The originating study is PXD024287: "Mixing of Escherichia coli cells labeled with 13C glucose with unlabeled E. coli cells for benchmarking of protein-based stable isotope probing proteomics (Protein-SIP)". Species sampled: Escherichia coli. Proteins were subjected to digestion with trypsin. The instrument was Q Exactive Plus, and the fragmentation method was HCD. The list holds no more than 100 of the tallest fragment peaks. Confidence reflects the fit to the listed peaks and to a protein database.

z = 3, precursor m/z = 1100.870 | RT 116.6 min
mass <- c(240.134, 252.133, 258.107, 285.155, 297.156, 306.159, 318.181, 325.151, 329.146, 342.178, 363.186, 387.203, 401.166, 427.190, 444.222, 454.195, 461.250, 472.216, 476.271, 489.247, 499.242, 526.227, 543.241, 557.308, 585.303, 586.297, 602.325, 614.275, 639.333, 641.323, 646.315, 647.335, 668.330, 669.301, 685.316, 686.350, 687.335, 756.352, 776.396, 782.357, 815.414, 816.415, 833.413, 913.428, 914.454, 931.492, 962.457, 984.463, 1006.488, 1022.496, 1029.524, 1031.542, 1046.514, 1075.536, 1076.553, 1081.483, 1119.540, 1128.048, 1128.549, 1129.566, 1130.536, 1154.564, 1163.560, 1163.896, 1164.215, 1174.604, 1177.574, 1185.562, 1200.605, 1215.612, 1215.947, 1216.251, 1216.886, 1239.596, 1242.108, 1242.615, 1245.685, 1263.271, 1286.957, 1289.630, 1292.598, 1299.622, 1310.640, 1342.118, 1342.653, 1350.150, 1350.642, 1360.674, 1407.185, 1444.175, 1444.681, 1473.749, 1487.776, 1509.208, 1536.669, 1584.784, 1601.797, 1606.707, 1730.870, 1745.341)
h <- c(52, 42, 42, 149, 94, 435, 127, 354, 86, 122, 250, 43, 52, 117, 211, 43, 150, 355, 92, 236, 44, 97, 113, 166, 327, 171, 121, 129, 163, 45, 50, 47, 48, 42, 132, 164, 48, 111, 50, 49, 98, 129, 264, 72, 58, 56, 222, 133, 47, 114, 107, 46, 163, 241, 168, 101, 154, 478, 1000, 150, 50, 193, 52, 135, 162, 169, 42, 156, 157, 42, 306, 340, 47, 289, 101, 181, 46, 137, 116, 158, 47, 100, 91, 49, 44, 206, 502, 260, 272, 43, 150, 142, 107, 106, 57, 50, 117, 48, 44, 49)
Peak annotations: 363.186 y3, 476.271 y4, 639.333 y5, 776.396 y6, 833.413 y7, 962.457 y8, 1075.536 y9, 1174.604 y10, 1289.630 y11, 1360.674 y12, 1473.749 y13, 1601.797 y14, 1128.048 y20^2, 1185.562 y21^2, 1242.108 y22^2, 1299.622 y23^2, 1350.150 y24^2, 285.155 b3, 342.178 b4, 489.247 b5, 602.325 b6, 931.492 b9, 1046.514 b10, 815.414 y7-H2O, 1342.653 y12-H2O, 1584.784 y14-NH3, 1119.540 y20-NH3^2, 325.151 b4-NH3, 472.216 b5-NH3, 585.303 b6-NH3, 686.350 b7-NH3, 914.454 b9-NH3, 461.250 a5, 318.181 internal-LGF, 526.227 internal-PDNAQ, 1128.549 y20^2+i, 1242.615 y22^2+i, 1350.642 y24^2+i
Best match: GNLGFLTDLDPDNAQQQLADVLEGHYISEK [98%]
Modifications: none
Molecular formula: C144H222N38O51
Bonds covered: 20 of 29
Taxon: Escherichia coli
Neutral mass: 3299.588 Da
Order taken from the database: G1-L3, P11-Q16, S28-K30